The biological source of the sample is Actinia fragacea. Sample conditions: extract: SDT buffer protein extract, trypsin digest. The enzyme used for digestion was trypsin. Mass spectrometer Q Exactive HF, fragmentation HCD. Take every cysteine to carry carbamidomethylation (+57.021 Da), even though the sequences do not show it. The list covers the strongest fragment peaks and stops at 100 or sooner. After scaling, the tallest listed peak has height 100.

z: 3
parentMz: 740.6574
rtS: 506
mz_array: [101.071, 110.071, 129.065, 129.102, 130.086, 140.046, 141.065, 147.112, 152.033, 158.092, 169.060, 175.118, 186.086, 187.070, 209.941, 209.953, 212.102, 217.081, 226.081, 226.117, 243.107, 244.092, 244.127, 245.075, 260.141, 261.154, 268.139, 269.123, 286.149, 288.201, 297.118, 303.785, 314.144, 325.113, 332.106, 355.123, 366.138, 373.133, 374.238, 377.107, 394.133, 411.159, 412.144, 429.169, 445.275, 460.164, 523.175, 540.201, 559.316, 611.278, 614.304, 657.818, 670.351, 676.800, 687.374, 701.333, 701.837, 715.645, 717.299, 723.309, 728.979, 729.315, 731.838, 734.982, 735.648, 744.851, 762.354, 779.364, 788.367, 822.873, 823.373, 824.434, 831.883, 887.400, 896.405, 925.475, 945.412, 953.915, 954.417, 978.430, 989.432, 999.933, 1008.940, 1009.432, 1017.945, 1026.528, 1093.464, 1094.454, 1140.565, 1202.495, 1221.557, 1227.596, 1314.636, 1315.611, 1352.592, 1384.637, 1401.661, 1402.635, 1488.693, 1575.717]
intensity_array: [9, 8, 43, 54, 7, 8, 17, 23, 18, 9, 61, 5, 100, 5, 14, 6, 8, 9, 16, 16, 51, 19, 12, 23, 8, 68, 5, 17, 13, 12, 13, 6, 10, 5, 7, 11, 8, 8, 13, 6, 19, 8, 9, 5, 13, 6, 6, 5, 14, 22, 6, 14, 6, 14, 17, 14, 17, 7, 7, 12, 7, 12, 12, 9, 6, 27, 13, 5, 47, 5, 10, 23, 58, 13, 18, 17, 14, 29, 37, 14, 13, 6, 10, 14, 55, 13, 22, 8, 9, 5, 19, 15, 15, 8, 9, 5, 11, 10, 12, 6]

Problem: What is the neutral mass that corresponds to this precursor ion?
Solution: (m/z − 1.00728) × 3 = 2218.950 Da.

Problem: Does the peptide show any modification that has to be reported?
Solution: Negative.

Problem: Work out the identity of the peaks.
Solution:
* 101.071 = Q immonium
* 110.071 = H immonium
* 129.065 = int. GA
* 129.102 = y1-H2O
* 130.086 = y1-NH3
* 147.112 = y1
* 158.092 = a2
* 169.060 = b2-NH3
* 186.086 = b2
* 187.070 = int. AD
* 217.081 = int. ES
* 226.081 = b3-NH3
* 243.107 = b3
* 244.092 = int. GAD
* 244.127 = y2-NH3
* 245.075 = int. DE
* 261.154 = y2
* 286.149 = a4
* 297.118 = b4-NH3
* 314.144 = b4
* 332.106 = int. DES
* 373.133 = int. GADE
* 374.238 = y3
* 411.159 = b5-H2O
* 412.144 = b5-NH3
* 429.169 = b5
* 445.275 = y4
* 540.201 = b6-H2O
* 559.316 = y5
* 614.304 = y11²⁺
* 657.818 = y12²⁺
* 670.351 = y6-NH3
* 687.374 = y6
* 701.333 = y13²⁺
* 701.837 = y13²⁺ 13C
* 734.982 = precursor-NH3³⁺
* 744.851 = y14²⁺
* 779.364 = y15-H2O²⁺
* 788.367 = y15²⁺
* 822.873 = y16-H2O²⁺
* 823.373 = y16-NH3²⁺
* 824.434 = y7
* 831.883 = y16²⁺
* 887.400 = y17-H2O²⁺
* 896.405 = y17²⁺
* 925.475 = y8
* 945.412 = y18-NH3²⁺
* 953.915 = y18²⁺
* 954.417 = y18²⁺ 13C
* 989.432 = y19²⁺
* 1008.940 = y20-H2O²⁺
* 1009.432 = y20-NH3²⁺
* 1017.945 = y20²⁺
* 1026.528 = y9
* 1140.565 = y10
* 1227.596 = y11
* 1314.636 = y12
* 1384.637 = y13-NH3
* 1401.661 = y13
* 1488.693 = y14
* 1575.717 = y15

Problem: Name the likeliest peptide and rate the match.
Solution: {"GQGADESSSSSSNTTHQNAINK": "confident"}

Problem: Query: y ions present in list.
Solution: y1, y2, y3, y4, y5, y6, y7, y8, y9, y10, y11, y12, y13, y14, y15, y16, y17, y18, y19 and y20.

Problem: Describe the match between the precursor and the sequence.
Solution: Error in ppm: -8.2 (calculated m/z 740.6635).